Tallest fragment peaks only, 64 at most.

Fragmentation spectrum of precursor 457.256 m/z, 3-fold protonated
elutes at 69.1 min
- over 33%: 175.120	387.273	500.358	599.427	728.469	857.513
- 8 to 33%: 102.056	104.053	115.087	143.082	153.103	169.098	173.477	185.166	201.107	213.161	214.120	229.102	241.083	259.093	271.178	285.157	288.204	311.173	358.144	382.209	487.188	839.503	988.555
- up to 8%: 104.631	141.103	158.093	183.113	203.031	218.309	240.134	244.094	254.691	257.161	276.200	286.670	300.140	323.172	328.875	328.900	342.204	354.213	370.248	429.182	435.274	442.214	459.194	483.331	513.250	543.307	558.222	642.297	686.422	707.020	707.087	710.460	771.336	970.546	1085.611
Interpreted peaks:
- 175.120: y1
- 288.204: y2
- 387.273: y3
- 500.358: y4
- 599.427: y5
- 728.469: y6
- 857.513: y7
- 988.555: y8
- 1085.611: y9
- 543.307: y9^2+
- 143.082: b2
- 214.120: b3
- 285.157: b4
- 382.209: b5
- 513.250: b6
- 642.297: b7
- 771.336: b8
- 158.093: y1-NH3
- 271.178: y2-NH3
- 370.248: y3-NH3
- 483.331: y4-NH3
- 710.460: y6-H2O
- 839.503: y7-H2O
- 970.546: y8-H2O
- 115.087: a2
- 257.161: a4
- 354.213: a5
- 141.103: int(AP-CO)
- 169.098: int(AP)
- 185.166: int(VI-CO)
- 201.107: int(PM-CO)
- 213.161: int(VI)
- 229.102: int(PM)
- 240.134: int(AAP)
- 241.083: int(EE-H2O)
- 259.093: int(EE)
- 300.140: int(APM)
- 311.173: int(AAAP)
- 342.204: int(EVI)
- 358.144: int(PME)
- 429.182: int(APME)
- 487.188: int(PMEE)
- 102.056: Imm-E
- 104.053: Imm-M
ID: AAAAPMEEVIVLR, very high
Elemental formula: C60H104N16O18S; Theoretical neutral mass: 1368.7435 Da; Explained intensity: 89%; Protein's organism: Nitratidesulfovibrio vulgaris; Residues whose order the peaks leave open: none

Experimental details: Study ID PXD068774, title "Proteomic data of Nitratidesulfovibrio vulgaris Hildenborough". Biological source: Nitratidesulfovibrio vulgaris str. Hildenborough. The study examines how the sulfonamide antibiotic sulfamethoxazole (SMX) affects the physiology and proteome of the sulfate-reducing bacterium Nitratidesulfovibrio vulgaris Hildenborough, which transforms SMX anaerobically. Triplicate cultures grown on hydrogen plus acetate with sulfate, with or without 100 µM SMX, and SMX cultures grown with lactate and sulfate were harvested in stationary phase for label-free shotgun proteomics. Sample details: strain: Hildenborough DSM 644; material: whole cell pellet; treatment: no sulfamethoxazole; dose: 0 µM; medium: hydrogen, acetate, sulfate; time: day 31, late stationary phase; extract: tryptic digest of crude extract. The proteins underwent trypsin digestion. These are HCD spectra acquired on Orbitrap Fusion.